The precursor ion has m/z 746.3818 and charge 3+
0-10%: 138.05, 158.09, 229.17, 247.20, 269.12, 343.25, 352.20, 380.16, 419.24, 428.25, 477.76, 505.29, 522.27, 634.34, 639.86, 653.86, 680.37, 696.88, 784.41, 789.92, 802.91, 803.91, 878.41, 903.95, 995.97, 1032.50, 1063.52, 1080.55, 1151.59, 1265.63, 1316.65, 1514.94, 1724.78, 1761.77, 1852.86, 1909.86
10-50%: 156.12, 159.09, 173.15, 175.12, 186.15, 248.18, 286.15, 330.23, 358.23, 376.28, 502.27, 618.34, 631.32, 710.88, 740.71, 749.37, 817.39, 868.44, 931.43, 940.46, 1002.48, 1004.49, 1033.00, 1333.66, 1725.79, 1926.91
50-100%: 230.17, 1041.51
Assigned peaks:
- y1 +R, 175.12
- y4 +AQQ, 502.27
- y5 +E, 631.32
- y6 +W, 817.39
- y7 +N, 931.43
- y8 +A, 1002.48
- y9++ +K(tmt), 680.37
- y13++, 940.46
- b1 +(tmt)-Q, 358.23
- b2 +F, 505.29
- b3 +E, 634.34
- b4 +D, 749.37
- b5 +E, 878.41
- b6++ +K(tmt), 618.34
- b7++ +A, 653.86
- b8++ +N, 710.88
- b9++ +W, 803.91
- b10++ +E, 868.44
- b11++ +A, 903.95
- y1-NH3, 158.09
- y2-NH3, 286.15
- a1, 330.23
- precursor-NH3+++, 740.71
- immonium W, 159.09
- cleaved tag, 230.17
Top candidate: (tmt)-QFEDEK(tmt)ANWEAQQR
Certainty: 99%
PTMs: a TMT 6/10/11-plex tag on the N-terminus and a TMT 6/10/11-plex tag on K6
Chemical formula: C92[13C]8H151N25[15N]2O31
Precursor error: -1.9 ppm
Explained intensity: 53%
Bond coverage: 12 of 13
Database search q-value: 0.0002
Order taken from the database: none

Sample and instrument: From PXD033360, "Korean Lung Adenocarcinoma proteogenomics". Origin (species): Homo sapiens. The sample was digested using trypsin. Fragmentation was carried out by HCD, with Q Exactive as the instrument.